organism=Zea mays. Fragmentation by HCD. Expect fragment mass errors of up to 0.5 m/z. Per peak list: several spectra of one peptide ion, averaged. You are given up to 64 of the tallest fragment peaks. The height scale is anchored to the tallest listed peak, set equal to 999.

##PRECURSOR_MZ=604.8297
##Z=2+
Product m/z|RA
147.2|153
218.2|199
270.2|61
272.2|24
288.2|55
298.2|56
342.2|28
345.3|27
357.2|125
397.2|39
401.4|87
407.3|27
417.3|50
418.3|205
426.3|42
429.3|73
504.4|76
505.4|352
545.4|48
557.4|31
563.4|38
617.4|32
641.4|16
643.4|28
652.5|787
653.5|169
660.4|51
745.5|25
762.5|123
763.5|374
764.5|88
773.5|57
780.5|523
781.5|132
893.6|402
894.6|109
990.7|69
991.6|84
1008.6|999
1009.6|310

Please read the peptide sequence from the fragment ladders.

Precursor record: m/z 604.8297 | charge 2+ | neutral mass 1207.645 Da.

For the y series, read from the C-terminus and start from water plus a proton (19.018):
y1 147.2: +128.2 = K/Q
y2 218.2: +71.0 = A
y4 418.3: +200.1 = a gap (could be A + E, or C + P, or L/I + S, or T + V, in either order)
y5 505.4: +87.1 = S
y6 652.5: +147.1 = F
y7 780.5: +128.0 = K/Q
y8 893.6: +113.1 = L/I
y9 1008.6: +115.0 = D
From the last y ion to the whole peptide (MH+): 200.1 = a gap (could be A + E, or C + P, or L/I + S, or T + V, in either order)

Reading the b ions from the N-terminus, with a proton (1.007) as the start:
b? 429.3: +428.3 = residues not identified by this step
b? 557.4: +128.1 = K/Q
b? 991.6: +434.2 = residues not identified by this step
From the final b ion to the full peptide (MH+, water subtracted): 199.0 = a gap (could be A + K/Q, in either order)

What the steps support is [200.1]DL(K/Q)FS[200.1]A(K/Q); they leave the rest open. I and L are not distinguished.

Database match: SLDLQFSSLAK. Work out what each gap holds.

- SL: calculated 200.116, observed 200.1
- SL: calculated 200.116, observed 200.1
Whole peptide: calculated 1207.645 Da, measured 1207.645.

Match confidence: 0.99
Annotation:
m/z 147.2: y_1
m/z 218.2: y_2
m/z 288.2: a_3
m/z 298.2: b_3-H2O
m/z 401.4: a_4 or y_4-NH3
m/z 418.3: y_4
m/z 429.3: b_4
m/z 505.4: y_5
m/z 557.4: b_5
m/z 652.5: y_6
m/z 653.5: y_6 M+1
m/z 762.5: y_7-H2O
m/z 763.5: y_7-NH3 or a_7
m/z 773.5: b_7-H2O
m/z 780.5: y_7
m/z 781.5: y_7 M+1
m/z 893.6: y_8
m/z 894.6: y_8 M+1
m/z 990.7: y_9-H2O
m/z 991.6: b_9
m/z 1008.6: y_9
m/z 1009.6: y_9 M+1